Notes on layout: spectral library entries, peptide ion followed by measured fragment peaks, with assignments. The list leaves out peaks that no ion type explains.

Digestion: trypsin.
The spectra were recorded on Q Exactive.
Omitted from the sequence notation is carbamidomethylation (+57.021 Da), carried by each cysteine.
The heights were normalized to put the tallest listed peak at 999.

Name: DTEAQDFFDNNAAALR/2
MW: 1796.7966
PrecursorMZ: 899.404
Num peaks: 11
175.119 340 y1
199.072 252 b2-H2O
217.082 280 b2
328.114 436 b3-H2O
346.124 262 b3
729.403 364 y7
844.425 999 y8
991.477 469 y9
1138.557 944 y10
1253.579 806 y11
1254.585 828 y11 isotope
Conf.: high, 99%

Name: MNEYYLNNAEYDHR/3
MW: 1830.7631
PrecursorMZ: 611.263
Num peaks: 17
173.093 119 int AE-CO
175.119 282 y1
200.139 77 int LN-CO
201.087 92 int AE
228.135 88 int LN
244.093 85 int NE
246.091 324 b2
293.115 80 int EY
312.179 999 y2
358.111 74 b3-NH3
375.135 98 b3
407.158 227 int NEY
590.268 194 y4
719.313 256 y5
790.344 102 y6
904.392 86 y7
1018.429 245 y8
Conf.: high, 99%

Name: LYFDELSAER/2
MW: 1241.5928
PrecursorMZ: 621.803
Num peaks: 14
86.097 844 imm(L/I)
120.081 315 imm(F)
136.076 999 imm(Y)
175.119 151 y1
201.124 54 int LS
243.133 47 int EL
249.160 947 a2
277.156 346 b2
462.230 198 y4
575.317 163 y5
704.357 142 y6
819.384 290 y7
966.459 623 y8
1129.526 86 y9
Conf.: high, 99%

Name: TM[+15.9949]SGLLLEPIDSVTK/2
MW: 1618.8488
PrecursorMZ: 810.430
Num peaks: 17
199.182 122 int LL-CO
201.123 129 int VT
227.177 144 int LL
248.160 139 y2
249.092 295 b2
326.170 463 int PID
336.123 155 b3
393.143 173 b4
434.260 254 y4
478.236 195 a5
506.231 205 b5
759.427 999 y7
870.457 187 y8-H2O
888.473 241 y8
1001.558 636 y9
1114.631 568 y10
1371.747 203 y13
Conf.: high, 99%

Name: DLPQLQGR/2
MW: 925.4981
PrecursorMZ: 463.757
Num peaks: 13
175.119 321 y1
198.124 114 int PQ-CO
201.124 943 a2
226.119 490 int PQ
229.119 75 b2
232.141 124 y2
341.188 110 y6-NH3(2+)
349.703 532 y6(2+)
360.200 132 y3
473.286 800 y4
584.318 258 y5-NH3
601.343 516 y5
698.394 999 y6
Conf.: high, 99%